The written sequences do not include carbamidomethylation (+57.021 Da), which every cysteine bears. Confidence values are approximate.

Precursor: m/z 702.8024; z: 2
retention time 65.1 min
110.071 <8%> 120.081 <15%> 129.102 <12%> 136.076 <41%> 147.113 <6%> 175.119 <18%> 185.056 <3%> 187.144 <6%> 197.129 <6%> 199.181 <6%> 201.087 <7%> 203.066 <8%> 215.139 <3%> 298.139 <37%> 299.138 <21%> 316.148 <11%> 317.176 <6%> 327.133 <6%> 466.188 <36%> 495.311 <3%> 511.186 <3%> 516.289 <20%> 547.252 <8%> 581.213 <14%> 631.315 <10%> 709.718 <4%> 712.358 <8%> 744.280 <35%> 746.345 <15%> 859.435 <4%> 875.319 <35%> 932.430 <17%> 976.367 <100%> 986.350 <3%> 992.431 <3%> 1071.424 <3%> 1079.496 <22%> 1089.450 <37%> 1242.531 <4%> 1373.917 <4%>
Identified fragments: 136.076 = imm Y, 175.119 = y1, 185.056 = b2-H2O, 187.144 = internal-LT-CO, 197.129 = internal-LT-H2O, 203.066 = b2, 215.139 = internal-LT, 298.139 = b3-H2O, 316.148 = b3, 466.188 = y3, 511.186 = internal-TMYD, 581.213 = y4, 744.280 = y5, 875.319 = y6, 976.367 = y7, 1089.450 = y8
Leading candidate: DSILTMYDMCR
Match probability: 0.99
PTMs: only the fixed ones | Chemical formula: C57H93N15O20S3 | Organism: Apis mellifera | Neutral mass: 1403.590 Da

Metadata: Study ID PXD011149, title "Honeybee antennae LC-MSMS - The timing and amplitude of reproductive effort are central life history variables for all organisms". The sample is from Apis mellifera. Digestion enzyme: trypsin. The experiment used Q Exactive as its mass spectrometer.